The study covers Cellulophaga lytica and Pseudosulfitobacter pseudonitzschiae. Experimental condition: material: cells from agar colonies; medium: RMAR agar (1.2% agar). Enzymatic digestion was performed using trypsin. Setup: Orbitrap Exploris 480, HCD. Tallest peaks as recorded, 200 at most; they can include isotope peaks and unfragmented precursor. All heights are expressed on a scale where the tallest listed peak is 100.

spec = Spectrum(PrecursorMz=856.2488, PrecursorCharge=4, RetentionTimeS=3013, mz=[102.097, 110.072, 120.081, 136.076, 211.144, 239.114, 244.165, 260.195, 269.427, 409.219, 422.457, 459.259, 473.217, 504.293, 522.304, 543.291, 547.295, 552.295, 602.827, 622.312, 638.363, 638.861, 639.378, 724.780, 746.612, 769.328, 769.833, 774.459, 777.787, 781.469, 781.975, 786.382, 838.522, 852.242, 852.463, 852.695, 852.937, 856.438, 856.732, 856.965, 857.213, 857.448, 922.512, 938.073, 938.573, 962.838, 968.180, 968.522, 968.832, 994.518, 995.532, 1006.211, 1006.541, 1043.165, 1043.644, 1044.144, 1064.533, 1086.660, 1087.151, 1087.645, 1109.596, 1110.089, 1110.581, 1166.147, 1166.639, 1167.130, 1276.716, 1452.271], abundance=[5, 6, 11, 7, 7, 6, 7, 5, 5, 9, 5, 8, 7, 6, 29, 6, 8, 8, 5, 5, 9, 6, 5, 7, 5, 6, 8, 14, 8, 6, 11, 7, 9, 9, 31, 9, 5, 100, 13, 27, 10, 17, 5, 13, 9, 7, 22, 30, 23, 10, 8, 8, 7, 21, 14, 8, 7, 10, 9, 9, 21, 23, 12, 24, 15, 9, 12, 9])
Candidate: HNIPLVVDNTFSPLSILPAKLGANIVIHSLTK (60%)
Neutral mass: 3420.966 Da
Assignments:
H immonium	110.072
F immonium	120.081
y9-NH3++	504.293
b10-H2O++	543.291
b10++	552.295
y21+++	724.780
y15++	781.469
y15++ isotope	781.975
y18++	938.073
y18++ isotope	938.573
y21++	1086.660